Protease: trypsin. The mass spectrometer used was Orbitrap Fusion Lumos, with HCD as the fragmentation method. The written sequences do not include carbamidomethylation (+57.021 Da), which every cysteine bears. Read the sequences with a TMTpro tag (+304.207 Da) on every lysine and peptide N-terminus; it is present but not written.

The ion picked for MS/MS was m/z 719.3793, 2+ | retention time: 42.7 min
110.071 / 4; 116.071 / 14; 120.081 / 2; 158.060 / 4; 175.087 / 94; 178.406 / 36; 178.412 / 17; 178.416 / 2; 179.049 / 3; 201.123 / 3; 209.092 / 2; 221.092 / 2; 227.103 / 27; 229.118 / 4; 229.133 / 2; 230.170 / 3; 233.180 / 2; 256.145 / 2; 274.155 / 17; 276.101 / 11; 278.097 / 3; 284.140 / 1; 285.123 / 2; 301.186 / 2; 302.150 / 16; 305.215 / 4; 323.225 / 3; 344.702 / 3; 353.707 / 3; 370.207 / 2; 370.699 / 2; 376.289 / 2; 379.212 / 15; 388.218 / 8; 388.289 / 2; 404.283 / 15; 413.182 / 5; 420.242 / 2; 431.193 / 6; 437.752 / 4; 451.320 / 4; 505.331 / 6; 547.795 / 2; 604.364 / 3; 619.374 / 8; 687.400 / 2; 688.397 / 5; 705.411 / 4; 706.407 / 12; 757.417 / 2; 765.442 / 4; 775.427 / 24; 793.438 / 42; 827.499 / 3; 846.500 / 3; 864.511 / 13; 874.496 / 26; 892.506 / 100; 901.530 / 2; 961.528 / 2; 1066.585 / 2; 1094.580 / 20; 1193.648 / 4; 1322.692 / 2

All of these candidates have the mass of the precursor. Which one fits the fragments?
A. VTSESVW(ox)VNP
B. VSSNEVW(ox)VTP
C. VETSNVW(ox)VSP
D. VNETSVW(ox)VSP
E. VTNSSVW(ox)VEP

E, sequence VTNSSVW(ox)VEP. Matched b and y ion counts: 4 for A, 3 for B, 3 for C, 3 for D and 10 for E.

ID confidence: 90%
Annotated peaks:
116.071: y1
404.283: b1
505.331: b2
619.374: b3
706.407: b4
793.438: b5
892.506: b6
1094.580: b7
1193.648: b8
1322.692: b9
227.103: y2-H2O
688.397: b4-H2O
775.427: b5-H2O
874.496: b6-H2O
376.289: a1
765.442: a5
864.511: a6
1066.585: a7
201.123: internal VE-CO
229.118: internal VE
274.155: internal VW(ox)-CO
302.150: internal VW(ox)
413.182: internal W(ox)VE-H2O
431.193: internal W(ox)VE
305.215: intact tag